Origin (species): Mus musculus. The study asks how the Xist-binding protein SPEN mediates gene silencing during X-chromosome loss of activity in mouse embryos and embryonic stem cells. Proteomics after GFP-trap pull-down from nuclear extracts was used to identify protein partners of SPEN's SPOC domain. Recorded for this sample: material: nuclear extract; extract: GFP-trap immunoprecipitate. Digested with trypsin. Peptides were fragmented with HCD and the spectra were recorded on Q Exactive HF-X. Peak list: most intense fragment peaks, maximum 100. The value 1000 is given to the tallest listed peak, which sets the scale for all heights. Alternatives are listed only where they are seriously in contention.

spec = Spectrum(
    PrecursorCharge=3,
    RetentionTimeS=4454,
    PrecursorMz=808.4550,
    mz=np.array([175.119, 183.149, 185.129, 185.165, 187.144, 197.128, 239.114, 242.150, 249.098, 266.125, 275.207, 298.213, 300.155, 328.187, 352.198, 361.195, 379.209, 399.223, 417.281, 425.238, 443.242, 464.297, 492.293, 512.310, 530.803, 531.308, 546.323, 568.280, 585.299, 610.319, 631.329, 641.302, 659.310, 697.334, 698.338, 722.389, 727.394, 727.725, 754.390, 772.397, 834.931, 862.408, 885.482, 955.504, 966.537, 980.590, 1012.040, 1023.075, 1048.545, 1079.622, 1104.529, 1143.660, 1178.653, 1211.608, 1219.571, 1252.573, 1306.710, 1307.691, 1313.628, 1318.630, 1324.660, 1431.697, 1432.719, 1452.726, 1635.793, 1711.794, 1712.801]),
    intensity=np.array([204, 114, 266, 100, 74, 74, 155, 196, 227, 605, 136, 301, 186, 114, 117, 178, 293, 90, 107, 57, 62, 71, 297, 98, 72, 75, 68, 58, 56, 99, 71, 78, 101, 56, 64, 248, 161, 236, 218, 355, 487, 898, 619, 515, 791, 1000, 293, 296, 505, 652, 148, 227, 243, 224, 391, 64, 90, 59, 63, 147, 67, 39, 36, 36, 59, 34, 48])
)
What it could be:
1) HQLLPLVADRAGGDPGPLQLLSR (prob. 0.90)
PTMs: none
Theoretical neutral mass: 2422.3445 Da
Error: -0.5 ppm
Intensity explained: 37%
Cleavages seen: 6 of 22
Protein's organism: Mus musculus
Order not shown by the fragments: H1-Q2, P5-R10, A11-D14, P15-S22
Interpreted peaks: {"980.590": "y9", "966.537": "y19 2+", "1079.622": "y21 2+", "266.125": "b2", "492.293": "b4", "1023.075": "y20 2+", "379.209": "b3", "722.389": "b14 2+", "249.098": "b2-NH3", "1143.660": "b10", "175.119": "y1", "361.195": "b3-H2O", "399.223": "internal-LVAD", "464.297": "a4"}
Probably co-isolated: THLYGSLLYYLQIAQRPDEPDTLEAAKK (4+), giving b2 239.114, y2 275.207, b3 352.198, y4 417.281, y5 546.323, b7 772.397, b8 885.482, b9 1048.545, b10 1211.608